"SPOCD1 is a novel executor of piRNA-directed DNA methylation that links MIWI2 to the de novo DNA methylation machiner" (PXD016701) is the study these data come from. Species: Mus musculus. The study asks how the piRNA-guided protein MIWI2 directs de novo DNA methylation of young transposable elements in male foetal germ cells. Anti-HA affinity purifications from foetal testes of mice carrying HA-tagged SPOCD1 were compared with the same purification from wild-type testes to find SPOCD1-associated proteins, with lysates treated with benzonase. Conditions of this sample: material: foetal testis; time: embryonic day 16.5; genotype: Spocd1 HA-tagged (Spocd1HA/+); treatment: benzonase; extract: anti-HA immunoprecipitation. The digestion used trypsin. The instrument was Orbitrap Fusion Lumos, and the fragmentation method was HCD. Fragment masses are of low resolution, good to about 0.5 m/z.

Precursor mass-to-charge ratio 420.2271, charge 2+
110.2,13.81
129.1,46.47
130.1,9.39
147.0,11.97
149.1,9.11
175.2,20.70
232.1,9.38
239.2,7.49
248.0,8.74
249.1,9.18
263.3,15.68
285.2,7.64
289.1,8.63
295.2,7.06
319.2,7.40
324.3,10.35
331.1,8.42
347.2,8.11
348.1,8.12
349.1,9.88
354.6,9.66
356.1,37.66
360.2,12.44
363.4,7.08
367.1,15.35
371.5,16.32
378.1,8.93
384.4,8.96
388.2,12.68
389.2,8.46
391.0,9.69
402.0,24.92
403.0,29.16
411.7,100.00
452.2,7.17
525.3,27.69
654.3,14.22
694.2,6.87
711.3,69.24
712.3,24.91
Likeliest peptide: KGEHVNR
Conf.: 99%
Modified residues: none
Intensity explained: 38%
Bonds covered: 6 of 6
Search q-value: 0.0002
Protein: E3 ubiquitin-protein ligase RNF213 (Rnf213, E9Q555)
Location: 444-450
Taxon: Mus musculus
Interpreted peaks: 110.2 imm H; 175.2 y1; 263.3 y4++; 289.1 y2; 356.1 y6++; 388.2 y3; 452.2 b4; 525.3 y4; 654.3 y5; 694.2 y6-NH3; 711.3 y6; 712.3 y6 13C